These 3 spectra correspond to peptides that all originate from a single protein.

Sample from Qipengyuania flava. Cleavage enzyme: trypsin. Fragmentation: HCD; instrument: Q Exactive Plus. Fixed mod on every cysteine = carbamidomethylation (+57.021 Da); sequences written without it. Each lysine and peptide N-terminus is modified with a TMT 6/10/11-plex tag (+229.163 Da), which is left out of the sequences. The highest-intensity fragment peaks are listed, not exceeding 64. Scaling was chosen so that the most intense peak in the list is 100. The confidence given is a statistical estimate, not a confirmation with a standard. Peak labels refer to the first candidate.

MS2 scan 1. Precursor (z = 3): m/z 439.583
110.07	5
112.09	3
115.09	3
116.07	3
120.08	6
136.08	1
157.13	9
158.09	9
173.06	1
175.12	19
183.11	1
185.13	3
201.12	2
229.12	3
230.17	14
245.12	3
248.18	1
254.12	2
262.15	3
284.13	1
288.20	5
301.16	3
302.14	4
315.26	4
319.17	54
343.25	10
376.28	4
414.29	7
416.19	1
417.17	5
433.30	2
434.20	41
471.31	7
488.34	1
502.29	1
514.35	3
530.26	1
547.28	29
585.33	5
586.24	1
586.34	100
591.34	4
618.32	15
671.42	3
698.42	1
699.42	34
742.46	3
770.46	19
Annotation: 175.12 is y(1) +R, 262.15 is y(2) +S, 319.17 is y(3) +G, 434.20 is y(4) +D, 547.28 is y(5) +I, 618.32 is y(6) +A, 343.25 is b(1) +L, 414.29 is b(2) +A, 471.31 is b(3) +G, 586.34 is b(4) +D, 699.42 is b(5) +L, 770.46 is b(6) +A, 158.09 is y(1)-NH3, 245.12 is y(2)-NH3, 301.16 is y(3)-H2O, 302.14 is y(3)-NH3, 416.19 is y(4)-H2O, 417.17 is y(4)-NH3, 530.26 is y(5)-NH3, 315.26 is a(1), 671.42 is a(5), 157.13 is int(LA-CO), 173.06 is int(GD), 185.13 is int(LA), 201.12 is int(DL-CO), 229.12 is int(DL), 112.09 is imm R-NH3, 230.17 is whole tag
Best hit: LAGDLAIDGSR 99%

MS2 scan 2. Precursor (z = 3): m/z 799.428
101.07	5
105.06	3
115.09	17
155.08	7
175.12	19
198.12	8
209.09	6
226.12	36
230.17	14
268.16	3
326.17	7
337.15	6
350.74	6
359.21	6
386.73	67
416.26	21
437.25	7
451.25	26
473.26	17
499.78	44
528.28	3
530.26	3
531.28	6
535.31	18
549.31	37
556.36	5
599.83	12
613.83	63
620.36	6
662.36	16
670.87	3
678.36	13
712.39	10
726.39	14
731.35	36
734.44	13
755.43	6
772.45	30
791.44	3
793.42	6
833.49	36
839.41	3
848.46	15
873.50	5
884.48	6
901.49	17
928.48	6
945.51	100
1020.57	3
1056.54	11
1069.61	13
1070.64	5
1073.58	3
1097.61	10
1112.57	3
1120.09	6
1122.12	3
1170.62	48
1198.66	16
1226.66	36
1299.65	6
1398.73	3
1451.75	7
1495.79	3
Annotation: 175.12 is y(1) +R, 416.26 is y(3) +QL, 531.28 is y(4) +D, 678.36 is y(5) +F, 791.44 is y(6) +L, 848.46 is y(7) +G, 945.51 is y(8) +P, 473.26 is y(8)(2+), 1073.58 is y(9) +Q, 1170.62 is y(10) +P, 1398.73 is y(12) +VE, 1495.79 is y(13) +P, 772.45 is b(5), 386.73 is b(5)(2+), 901.49 is b(6) +E, 451.25 is b(6)(2+), 499.78 is b(7)(2+) +P, 1097.61 is b(8) +V, 549.31 is b(8)(2+), 1226.66 is b(9) +E, 613.83 is b(9)(2+), 662.36 is b(10)(2+) +P, 1451.75 is b(11) +Q, 726.39 is b(11)(2+), 928.48 is y(8)-NH3, 1056.54 is y(9)-NH3, 528.28 is y(9)-H2O(2+), 755.43 is b(5)-NH3, 873.50 is a(6), 1069.61 is a(8), 1198.66 is a(9), 793.42 is precursor-H2O(3+), 155.08 is int(PG), 198.12 is int(PQ-CO), 226.12 is int(PQ), 268.16 is int(PGL), 326.17 is int(EPV), 530.26 is int(PGLFD), 101.07 is imm Q, 230.17 is whole tag
Best hit: RITGDEPVEPQPGLFDQLR 99%

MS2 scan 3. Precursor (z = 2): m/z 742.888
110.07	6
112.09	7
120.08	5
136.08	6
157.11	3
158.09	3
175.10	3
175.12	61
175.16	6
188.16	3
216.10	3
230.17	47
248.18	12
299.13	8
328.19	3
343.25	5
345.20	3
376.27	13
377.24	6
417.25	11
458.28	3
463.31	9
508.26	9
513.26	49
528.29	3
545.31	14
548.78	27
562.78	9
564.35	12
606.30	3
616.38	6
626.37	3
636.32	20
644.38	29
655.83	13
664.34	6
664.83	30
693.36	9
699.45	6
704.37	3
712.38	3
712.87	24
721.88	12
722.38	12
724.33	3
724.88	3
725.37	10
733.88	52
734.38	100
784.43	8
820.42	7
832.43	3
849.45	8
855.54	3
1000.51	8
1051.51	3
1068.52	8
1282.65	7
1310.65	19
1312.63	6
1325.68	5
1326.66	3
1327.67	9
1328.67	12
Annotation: 175.12 is y(1) +R, 417.25 is y(3) +IE, 693.36 is y(5) +FE, 849.45 is y(6) +R, 377.24 is b(1) +F, 636.32 is b(4) +SGD, 1068.52 is b(7) +RFE, 1310.65 is b(9) +IE, 655.83 is b(9)(2+), 157.11 is y(1)-H2O, 158.09 is y(1)-NH3, 832.43 is y(6)-NH3, 1051.51 is b(7)-NH3, 1282.65 is a(9), 733.88 is precursor-H2O(2+), 734.38 is precursor-NH3(2+), 112.09 is imm R-NH3, 120.08 is imm F, 230.17 is whole tag
Best hit: FSGDRFEIER 98%

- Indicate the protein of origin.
  Translocation and assembly module TamB C-terminal domain-containing protein (D0Y83_04980, A0A5P6N9N8).

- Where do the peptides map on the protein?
  LAGDLAIDGSR (437-447), FSGDRFEIER (1041-1050), RITGDEPVEPQPGLFDQLR (1150-1168).

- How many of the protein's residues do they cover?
  Residues covered: 40; residues in the protein: 1402; coverage: 3%.